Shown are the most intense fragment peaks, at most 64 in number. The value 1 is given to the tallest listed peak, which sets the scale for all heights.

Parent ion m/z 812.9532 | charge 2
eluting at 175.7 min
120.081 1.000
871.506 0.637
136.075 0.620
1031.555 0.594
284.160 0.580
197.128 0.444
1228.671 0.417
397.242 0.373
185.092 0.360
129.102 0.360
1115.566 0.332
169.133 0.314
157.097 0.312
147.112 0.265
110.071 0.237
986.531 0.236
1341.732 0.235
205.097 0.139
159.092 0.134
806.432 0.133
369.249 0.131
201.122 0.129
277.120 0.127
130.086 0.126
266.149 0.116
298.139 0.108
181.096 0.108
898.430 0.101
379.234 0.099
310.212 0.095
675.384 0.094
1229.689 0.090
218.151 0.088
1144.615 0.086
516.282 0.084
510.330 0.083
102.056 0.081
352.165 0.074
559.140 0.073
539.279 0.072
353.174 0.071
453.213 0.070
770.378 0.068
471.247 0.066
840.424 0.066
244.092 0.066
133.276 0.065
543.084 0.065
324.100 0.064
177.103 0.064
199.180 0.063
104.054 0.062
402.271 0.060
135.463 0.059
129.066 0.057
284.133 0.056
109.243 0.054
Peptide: SPVLLEDPVLC[+57.0215]ALAK [confident, 99%]
Mods: carbamidomethylation on C11; Molecular formula: C73H125N17O22S; Theoretical neutral mass: 1623.8906 Da; Precursor mass error: +0.8 ppm; Intensity explained: 56%; Bond coverage: 10 of 14; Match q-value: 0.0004; Measured neutral mass: 1623.892 Da; Peptide ends: one end was not made by the enzyme; Residues whose order the peaks leave open: S1-P2, P8-V9, L10-C11, A12-L13
Assignments:
* 871.51 = y8
* 284.16 = b3
* 197.13 = PV internal
* 1228.67 = y11
* 397.24 = b4
* 185.09 = b2
* 129.10 = y1-H2O
* 1115.57 = y10
* 169.13 = PV-CO internal
* 157.10 = a2
* 147.11 = y1
* 986.53 = y9
* 1341.73 = y12
* 369.25 = a4
* 201.12 = y2-NH3
* 130.09 = y1-NH3
* 266.15 = b3-H2O
* 379.23 = b4-H2O
* 310.21 = PVL internal
* 675.38 = y6
* 218.15 = y2
* 510.33 = b5
* 102.06 = immonium E
* 471.25 = LLED internal
* 402.27 = y4

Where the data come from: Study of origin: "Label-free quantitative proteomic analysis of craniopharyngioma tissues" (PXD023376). The sample material stems from Homo sapiens. Digestion of the proteins employed trypsin. Acquired on Q Exactive Plus with HCD.